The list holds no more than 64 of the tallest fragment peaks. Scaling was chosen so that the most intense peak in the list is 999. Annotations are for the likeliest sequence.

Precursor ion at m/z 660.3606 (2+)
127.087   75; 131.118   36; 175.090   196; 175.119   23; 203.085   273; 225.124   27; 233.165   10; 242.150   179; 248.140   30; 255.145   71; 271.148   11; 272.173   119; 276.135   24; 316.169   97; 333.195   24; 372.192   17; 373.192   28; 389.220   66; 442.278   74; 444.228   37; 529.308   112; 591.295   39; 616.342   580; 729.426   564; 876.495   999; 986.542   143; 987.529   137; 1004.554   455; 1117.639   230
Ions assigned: 175.12 [y1], 272.17 [y2], 442.28 [y4], 529.31 [y5], 616.34 [y6], 729.43 [y7], 876.50 [y8], 1004.55 [y9], 1117.64 [y10], 203.09 [b2], 316.17 [b3], 444.23 [b4], 591.30 [b5], 255.15 [y2-NH3], 986.54 [y9-H2O], 987.53 [y9-NH3], 175.09 [a2], 242.15 [int LQ], 248.14 [int QF-CO], 276.14 [int QF], 373.19 [int MLQ], 389.22 [int LQF]
Assignment: AMLQFISSGLPR (confidence 0.99)
PTMs: none | Chemical formula: C59H98N16O16S | Monoisotopic mass: 1318.7067 Da | Precursor error: -0.1 ppm | Intensity explained: 96% | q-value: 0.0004 | Residues whose order the peaks leave open: A1-M2, G9-L10

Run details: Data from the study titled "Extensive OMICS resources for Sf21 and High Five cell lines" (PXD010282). The study's record names Spodoptera frugiperda and Trichoplusia ni. The sample: strain: High Five; material: cells; extract: tryptic peptides, high pH reversed-phase prefractionated; method: MaxQuant Andromeda peak list, HCD FTMS. Protease used: trypsin. Multiply charged fragments may be listed at their singly charged m/z, since the data were charge-deconvoluted.